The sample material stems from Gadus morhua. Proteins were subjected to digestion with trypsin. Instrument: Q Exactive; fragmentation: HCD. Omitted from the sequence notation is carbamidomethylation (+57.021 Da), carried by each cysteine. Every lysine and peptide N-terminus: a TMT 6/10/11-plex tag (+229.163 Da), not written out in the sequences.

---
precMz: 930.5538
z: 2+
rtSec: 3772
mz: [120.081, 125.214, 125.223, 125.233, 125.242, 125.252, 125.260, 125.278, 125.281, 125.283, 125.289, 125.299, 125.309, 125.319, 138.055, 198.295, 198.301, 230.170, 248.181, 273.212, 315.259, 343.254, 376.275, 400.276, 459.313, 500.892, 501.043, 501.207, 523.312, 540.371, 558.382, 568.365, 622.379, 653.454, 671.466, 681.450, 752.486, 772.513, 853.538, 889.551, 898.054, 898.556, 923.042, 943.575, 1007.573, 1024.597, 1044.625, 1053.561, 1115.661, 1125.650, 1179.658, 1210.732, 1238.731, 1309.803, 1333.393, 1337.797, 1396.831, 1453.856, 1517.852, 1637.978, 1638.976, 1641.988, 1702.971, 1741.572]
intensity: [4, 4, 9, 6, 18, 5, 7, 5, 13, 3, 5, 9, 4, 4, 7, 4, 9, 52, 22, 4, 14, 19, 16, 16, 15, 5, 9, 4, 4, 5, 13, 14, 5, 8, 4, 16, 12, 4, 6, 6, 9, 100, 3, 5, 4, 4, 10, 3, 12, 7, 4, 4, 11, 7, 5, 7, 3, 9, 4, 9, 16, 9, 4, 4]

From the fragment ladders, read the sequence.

With m/z 930.5538 and charge 2+, the precursor has a neutral mass of 1859.093 Da.

Starting from water plus a proton (19.018), the y series reads from the C-terminus:
y1 376.275: +357.257 = K(+229.16)
y2 523.312: +147.037 = M(+15.99)
y3 622.379: +99.067 = V
y ion 1007.573: +385.194 = a gap, not read here
y ion 1179.658: +172.085 = possibly A + T
y ion 1517.852: +338.194 = a gap, not read here
Interval from the last y ion to the full peptide (MH+): 342.25 = L/I with the terminal +229.16

b series, N-terminal residue first, counted from a proton (1.007):
b1 343.254: +342.247 = L/I with the terminal +229.16
b2 400.276: +57.022 = G
b4 568.365: +168.089 = possibly A + P
b5 681.450: +113.085 = L/I
b6 752.486: +71.036 = A
b7 853.538: +101.052 = T
b9 1024.597: +171.059 = possibly G + N
b10 1125.650: +101.053 = T
b11 1238.731: +113.081 = L/I
b12 1337.797: +99.066 = V
Interval from the last b ion to the full peptide (MH+ less H2O): 504.29 = possibly K(+229.16) + M(+15.99)

These singly charged ions give only part of the sequence: LG[gap 168.089]LAT[gap 171.059]TLVM(+15.99)K. I and L are not distinguished.

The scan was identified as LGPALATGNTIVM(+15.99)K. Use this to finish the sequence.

- PA: calculated 168.090, observed 168.089
- GN: calculated 171.064, observed 171.059
Total: 1859.096 Da calculated, 1859.093 Da from the precursor.

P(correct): 99%
Ions assigned: 376.275 (y1) | 523.312 (y2) | 622.379 (y3) | 1007.573 (y7) | 1179.658 (y9) | 1517.852 (y13) | 343.254 (b1) | 400.276 (b2) | 568.365 (b4) | 681.450 (b5) | 752.486 (b6) | 853.538 (b7) | 1024.597 (b9) | 1125.650 (b10) | 1238.731 (b11) | 1337.797 (b12) | 459.313 (y2-CH4SO) | 558.382 (y3-CH4SO) | 671.466 (y4-CH4SO) | 772.513 (y5-CH4SO) | 943.575 (y7-CH4SO) | 1044.625 (y8-CH4SO) | 1115.661 (y9-CH4SO) | 1396.831 (y12-CH4SO) | 1453.856 (y13-CH4SO) | 315.259 (a1) | 540.371 (a4) | 653.454 (a5) | 1210.732 (a11) | 1309.803 (a12) | 898.556 (p-CH4SO++) | 230.170 (tag ion)